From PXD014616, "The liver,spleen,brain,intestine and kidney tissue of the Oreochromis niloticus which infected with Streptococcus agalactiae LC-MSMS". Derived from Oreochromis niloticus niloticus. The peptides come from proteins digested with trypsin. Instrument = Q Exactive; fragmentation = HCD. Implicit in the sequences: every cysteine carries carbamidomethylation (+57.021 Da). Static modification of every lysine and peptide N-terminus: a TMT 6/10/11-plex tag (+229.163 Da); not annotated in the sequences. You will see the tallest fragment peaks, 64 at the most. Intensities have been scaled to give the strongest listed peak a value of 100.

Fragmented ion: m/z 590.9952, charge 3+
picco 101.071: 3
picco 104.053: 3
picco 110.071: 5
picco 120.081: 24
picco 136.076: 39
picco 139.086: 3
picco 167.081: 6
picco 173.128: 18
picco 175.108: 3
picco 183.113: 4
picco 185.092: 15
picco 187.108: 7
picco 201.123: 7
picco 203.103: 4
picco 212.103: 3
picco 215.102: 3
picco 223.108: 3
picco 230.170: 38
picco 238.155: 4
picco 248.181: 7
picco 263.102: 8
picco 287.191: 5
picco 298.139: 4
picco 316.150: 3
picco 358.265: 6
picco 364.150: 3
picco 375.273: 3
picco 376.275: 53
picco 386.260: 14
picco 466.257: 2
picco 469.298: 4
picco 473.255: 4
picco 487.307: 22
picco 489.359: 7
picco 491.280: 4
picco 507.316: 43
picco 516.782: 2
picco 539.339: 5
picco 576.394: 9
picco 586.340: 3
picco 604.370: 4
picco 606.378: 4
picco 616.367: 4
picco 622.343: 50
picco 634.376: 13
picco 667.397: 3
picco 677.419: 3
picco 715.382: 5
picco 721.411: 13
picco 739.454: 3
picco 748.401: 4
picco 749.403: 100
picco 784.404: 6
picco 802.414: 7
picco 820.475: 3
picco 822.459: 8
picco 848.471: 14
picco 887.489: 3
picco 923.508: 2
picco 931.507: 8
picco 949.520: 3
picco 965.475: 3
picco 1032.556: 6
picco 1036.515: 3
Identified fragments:
y1 +K: 376.275
y2 +M: 507.316
y3 +D: 622.343
y4 +V: 721.411
y5 +T: 822.459
y6 +T: 923.508
b1 +G: 287.191
b2 +V: 386.260
b3 +T: 487.307
b4 +F: 634.376
b5 +D: 749.403
b6 +V: 848.471
b7 +T: 949.520
b3-H2O: 469.298
b4-H2O: 616.367
b7-H2O: 931.507
b8-H2O: 1032.556
a2: 358.265
a4: 606.378
a6: 820.475
int(VT-CO): 173.128
int(TT-CO): 175.108
int(VT-H2O): 183.113
int(TT-H2O): 185.092
int(DV-CO): 187.108
int(VT): 201.123
int(TT): 203.103
int(DV): 215.102
int(FD): 263.102
int(DVT-H2O): 298.139
int(DVT): 316.150
int(TFD): 364.150
imm M: 104.053
imm F: 120.081
intact tag: 230.170
ID: GVTFDVTTVDMK (0.99)
Calculated monoisotopic mass: 1769.9639 Da
Precursor error: -0.1 ppm
Explained intensity: 77%
Bonds covered: 11 of 11
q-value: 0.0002
Protein's organism: Oreochromis niloticus